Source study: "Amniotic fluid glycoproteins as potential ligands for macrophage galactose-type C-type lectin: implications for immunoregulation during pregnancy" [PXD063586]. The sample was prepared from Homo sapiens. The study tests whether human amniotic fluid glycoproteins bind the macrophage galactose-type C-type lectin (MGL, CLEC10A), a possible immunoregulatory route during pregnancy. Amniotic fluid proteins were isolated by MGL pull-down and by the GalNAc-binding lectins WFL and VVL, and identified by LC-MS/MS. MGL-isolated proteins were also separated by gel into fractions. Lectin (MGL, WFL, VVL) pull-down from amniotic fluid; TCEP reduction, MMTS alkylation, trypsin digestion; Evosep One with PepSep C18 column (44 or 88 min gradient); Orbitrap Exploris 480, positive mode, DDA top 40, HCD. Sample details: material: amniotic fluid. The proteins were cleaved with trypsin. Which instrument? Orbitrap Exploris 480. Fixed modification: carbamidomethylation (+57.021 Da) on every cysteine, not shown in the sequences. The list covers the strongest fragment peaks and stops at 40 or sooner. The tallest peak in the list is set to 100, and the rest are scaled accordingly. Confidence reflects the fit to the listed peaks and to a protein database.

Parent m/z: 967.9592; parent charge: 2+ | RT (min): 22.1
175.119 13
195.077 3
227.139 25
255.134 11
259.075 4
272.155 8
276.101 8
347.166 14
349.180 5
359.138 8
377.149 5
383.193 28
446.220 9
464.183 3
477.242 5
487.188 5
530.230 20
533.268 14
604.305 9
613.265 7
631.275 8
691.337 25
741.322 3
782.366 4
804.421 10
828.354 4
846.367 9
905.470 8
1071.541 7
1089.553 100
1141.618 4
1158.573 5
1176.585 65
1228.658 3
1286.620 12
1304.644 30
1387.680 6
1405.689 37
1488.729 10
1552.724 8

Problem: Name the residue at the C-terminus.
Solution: Arginine (R)

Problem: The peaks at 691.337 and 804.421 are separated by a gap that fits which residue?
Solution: Gap of 113.084 observed, consistent with residue mass 113.084 for leucine or isoleucine (L/I).

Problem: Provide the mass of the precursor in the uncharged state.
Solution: 1933.904 Da. Working: subtract the proton mass 1.00728 from the m/z, then multiply by 2.

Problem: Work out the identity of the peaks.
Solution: 175.119 [y1 +R] | 347.166 [y3 +GD] | 533.268 [y5 +SV] | 604.305 [y6 +A] | 691.337 [y7 +S] | 804.421 [y8 +L] | 905.470 [y9 +T] | 1089.553 [y11 +PS] | 1176.585 [y12 +S] | 1304.644 [y13 +Q] | 1405.689 [y14 +T] | 530.230 [b4] | 631.275 [b5 +T] | 846.367 [b7 +QS] | 1071.541 [y11-H2O] | 1158.573 [y12-H2O] | 1387.680 [y14-H2O] | 613.265 [b5-H2O] | 741.322 [b6-H2O] | 828.354 [b7-H2O]

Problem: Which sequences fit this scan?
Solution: {"(ac)-DIQMTQSPSTLSASVGDR": 0.99}

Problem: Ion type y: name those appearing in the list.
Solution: y1, y3, y5, y6, y7, y8, y9, y11, y12, y13 and y14.

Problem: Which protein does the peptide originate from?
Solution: Immunoglobulin kappa light chain (P0DOX7), residues 1 to 18 (shared; other genes: 1).

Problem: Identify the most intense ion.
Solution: Peak m/z 1089.553 -> y11: the last 11 residues (PSTLSASVGDR), charge 1+.